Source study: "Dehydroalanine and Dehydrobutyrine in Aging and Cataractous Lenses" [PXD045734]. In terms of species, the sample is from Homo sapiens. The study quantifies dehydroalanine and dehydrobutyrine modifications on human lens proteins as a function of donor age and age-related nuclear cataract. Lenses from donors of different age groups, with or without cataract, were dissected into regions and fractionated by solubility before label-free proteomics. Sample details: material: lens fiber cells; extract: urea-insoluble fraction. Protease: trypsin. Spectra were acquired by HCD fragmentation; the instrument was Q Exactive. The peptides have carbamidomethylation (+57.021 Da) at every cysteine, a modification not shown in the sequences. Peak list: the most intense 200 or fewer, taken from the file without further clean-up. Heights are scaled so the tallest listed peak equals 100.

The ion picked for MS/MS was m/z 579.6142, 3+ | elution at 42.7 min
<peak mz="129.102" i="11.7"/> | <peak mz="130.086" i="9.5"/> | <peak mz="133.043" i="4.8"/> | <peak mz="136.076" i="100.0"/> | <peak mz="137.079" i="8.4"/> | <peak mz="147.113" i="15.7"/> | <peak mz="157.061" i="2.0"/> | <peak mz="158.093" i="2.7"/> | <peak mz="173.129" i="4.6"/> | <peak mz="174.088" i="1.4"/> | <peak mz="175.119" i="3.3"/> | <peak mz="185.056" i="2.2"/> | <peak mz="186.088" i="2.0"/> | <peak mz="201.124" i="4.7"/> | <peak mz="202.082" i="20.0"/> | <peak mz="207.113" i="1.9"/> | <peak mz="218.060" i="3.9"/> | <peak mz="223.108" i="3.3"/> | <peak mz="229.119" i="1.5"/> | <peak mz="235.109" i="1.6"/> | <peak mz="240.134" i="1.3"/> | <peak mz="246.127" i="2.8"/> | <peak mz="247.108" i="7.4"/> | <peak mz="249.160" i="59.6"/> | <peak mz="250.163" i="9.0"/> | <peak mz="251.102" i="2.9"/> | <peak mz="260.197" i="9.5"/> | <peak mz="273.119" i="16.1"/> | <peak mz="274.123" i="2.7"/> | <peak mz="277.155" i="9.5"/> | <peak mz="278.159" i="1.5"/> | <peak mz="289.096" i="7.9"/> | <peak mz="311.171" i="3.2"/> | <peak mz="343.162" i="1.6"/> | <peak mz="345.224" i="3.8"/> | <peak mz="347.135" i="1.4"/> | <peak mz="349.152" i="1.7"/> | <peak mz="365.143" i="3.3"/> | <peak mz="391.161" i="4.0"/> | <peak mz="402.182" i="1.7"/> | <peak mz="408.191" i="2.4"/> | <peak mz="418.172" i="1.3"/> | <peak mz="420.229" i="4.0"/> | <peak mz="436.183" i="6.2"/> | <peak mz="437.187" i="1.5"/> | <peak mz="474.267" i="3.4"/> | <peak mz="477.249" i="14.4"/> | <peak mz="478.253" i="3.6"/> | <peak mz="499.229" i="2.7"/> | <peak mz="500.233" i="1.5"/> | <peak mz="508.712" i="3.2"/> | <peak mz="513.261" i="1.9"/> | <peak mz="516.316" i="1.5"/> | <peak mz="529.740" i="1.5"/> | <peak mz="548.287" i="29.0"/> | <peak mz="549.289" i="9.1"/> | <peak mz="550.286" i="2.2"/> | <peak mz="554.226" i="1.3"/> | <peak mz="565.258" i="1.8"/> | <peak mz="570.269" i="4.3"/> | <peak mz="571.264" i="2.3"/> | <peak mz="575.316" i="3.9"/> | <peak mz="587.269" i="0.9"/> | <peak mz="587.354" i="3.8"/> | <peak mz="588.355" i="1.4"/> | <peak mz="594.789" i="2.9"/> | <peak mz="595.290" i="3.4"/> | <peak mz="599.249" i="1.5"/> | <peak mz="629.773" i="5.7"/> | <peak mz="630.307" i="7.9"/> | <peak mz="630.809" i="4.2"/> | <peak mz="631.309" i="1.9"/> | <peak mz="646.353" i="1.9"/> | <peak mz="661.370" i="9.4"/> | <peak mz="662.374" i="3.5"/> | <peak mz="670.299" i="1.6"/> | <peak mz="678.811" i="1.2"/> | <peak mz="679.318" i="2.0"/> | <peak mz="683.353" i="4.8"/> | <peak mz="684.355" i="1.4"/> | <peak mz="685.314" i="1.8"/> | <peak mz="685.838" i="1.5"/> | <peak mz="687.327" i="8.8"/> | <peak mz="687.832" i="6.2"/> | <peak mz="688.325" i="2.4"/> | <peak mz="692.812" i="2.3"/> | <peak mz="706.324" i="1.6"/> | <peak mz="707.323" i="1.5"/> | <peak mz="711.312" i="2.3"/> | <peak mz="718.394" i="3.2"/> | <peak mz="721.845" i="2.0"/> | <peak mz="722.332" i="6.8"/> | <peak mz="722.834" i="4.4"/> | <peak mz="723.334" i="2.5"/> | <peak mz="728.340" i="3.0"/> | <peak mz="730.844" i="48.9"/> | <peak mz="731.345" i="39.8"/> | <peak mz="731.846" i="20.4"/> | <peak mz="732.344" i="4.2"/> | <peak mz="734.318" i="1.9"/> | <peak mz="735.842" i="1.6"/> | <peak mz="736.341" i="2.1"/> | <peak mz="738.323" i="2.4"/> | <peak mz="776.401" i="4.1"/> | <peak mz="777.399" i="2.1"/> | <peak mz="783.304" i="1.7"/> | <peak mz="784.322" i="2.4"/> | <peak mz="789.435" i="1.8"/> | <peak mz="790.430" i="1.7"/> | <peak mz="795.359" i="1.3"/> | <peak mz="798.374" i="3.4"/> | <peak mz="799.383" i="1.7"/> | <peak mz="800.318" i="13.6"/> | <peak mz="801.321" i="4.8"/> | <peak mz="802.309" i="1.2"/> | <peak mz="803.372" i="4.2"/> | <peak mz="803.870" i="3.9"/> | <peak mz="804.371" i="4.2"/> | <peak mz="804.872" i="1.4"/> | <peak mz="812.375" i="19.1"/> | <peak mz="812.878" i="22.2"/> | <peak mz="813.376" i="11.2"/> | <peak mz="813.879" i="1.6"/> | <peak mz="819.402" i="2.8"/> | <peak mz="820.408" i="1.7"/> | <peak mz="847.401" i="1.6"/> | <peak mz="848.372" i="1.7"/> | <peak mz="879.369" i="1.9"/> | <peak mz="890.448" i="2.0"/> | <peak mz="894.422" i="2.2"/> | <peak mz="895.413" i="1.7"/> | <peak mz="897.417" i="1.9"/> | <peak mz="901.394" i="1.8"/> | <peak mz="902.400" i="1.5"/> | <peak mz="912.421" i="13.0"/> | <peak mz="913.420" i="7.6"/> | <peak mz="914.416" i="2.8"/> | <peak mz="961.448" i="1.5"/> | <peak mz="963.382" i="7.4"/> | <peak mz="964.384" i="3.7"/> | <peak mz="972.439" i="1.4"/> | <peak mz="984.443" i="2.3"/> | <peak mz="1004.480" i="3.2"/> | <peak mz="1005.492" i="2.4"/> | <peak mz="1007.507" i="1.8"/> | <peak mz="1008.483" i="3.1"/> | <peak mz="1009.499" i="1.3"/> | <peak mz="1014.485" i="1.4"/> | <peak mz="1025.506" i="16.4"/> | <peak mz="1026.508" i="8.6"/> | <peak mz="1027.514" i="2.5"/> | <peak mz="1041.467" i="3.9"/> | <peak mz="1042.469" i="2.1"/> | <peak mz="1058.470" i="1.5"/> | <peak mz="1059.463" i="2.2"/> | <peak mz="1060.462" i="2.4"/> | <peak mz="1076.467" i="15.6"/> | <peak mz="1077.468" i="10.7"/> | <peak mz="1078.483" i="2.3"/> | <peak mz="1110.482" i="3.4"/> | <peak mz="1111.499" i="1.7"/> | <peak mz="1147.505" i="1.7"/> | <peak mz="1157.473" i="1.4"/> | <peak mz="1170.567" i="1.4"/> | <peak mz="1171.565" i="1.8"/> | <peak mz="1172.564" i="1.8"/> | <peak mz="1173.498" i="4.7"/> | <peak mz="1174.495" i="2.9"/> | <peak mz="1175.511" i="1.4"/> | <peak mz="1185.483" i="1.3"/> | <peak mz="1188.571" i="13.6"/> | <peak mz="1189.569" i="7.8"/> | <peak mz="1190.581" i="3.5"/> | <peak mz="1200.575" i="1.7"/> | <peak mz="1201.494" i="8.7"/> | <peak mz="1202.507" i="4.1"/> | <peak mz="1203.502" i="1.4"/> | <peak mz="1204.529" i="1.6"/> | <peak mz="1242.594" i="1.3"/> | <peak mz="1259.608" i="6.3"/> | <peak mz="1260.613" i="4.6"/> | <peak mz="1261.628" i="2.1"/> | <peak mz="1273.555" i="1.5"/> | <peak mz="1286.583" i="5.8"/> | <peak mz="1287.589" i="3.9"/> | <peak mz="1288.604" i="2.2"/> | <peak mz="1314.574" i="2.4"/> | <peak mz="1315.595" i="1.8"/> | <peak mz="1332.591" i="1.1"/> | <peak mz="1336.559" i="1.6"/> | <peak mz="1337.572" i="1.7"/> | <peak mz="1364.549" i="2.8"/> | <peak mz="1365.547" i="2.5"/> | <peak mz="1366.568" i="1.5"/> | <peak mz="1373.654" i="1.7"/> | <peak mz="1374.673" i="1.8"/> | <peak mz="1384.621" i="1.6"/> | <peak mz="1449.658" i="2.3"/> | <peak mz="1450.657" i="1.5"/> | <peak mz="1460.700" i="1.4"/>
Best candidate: LYSNAYLNDLAGCIK with a sodium ion in place of a proton (+21.982 Da); the site is not settled - 90%
Organism: Homo sapiens
Observed mass: 1735.821 Da
Fragment assignments:
- y1-H2O, 129.102
- y1-NH3, 130.086
- immonium C(cam), 133.043
- immonium Y, 136.076
- immonium Y isotope, 137.079
- y1, 147.113
- int NA-CO, 158.093
- int SN-CO, 174.088
- int NA, 186.088
- int SN, 202.082
- int AY-CO, 207.113
- int GC, 218.060
- int YS-CO, 223.108
- int AY, 235.109
- int CI-CO, 246.127
- a2, 249.160
- a2 isotope, 250.163
- int YS, 251.102
- y2, 260.197
- int SNA, 273.119
- int CI, 274.123
- b2, 277.155
- b2 isotope, 278.159
- int AGC, 289.096
- int YSN-H2O, 347.135
- int NAY, 349.152
- int YSN, 365.143
- int LAGC, 402.182
- y3, 420.229
- int YSNA, 436.183
- int YSNA isotope, 437.187
- y4, 477.249
- y4 isotope, 478.253
- y9++, 513.261
- y5, 548.287
- y5 isotope, 549.289
- y10++, 594.789
- y10++ isotope, 595.290
- y11++, 630.307
- y11++ isotope, 630.809
- y11++ 2nd isotope, 631.309
- y6, 661.370
- y6 isotope, 662.374
- y12-NH3++, 678.811
- y12-NH3++ isotope, 679.318
- y12++, 687.327
- y12++ isotope, 687.832
- y13-H2O++, 721.845
- y13-NH3++, 722.332
- y13-NH3++ isotope, 722.834
- y13-NH3++ 2nd isotope, 723.334
- y13++, 730.844
- y13++ isotope, 731.345
- y13++ 2nd isotope, 731.846
- y13++ 3rd isotope, 732.344
- y7, 798.374
- y7 isotope, 799.383
- y14-H2O++, 803.372
- y14-H2O++ isotope, 803.870
- y14-H2O++ 2nd isotope, 804.371
- y14-H2O++ 3rd isotope, 804.872
- y14++, 812.375
- y14++ isotope, 812.878
- y14++ 2nd isotope, 813.376
- y14++ 3rd isotope, 813.879
- y8, 912.421
- y8 isotope, 913.420
- y8 2nd isotope, 914.416
- y9-NH3, 1008.483
- y9, 1025.506
- y9 isotope, 1026.508
- y9 2nd isotope, 1027.514
- b9, 1076.467
- b9 isotope, 1077.468
- y10-H2O, 1170.567
- y10-H2O isotope, 1171.565
- y10-H2O 2nd isotope, 1172.564
- y10, 1188.571
- y10 isotope, 1189.569
- y10 2nd isotope, 1190.581
- y11, 1259.608
- y11 isotope, 1260.613
- y12, 1373.654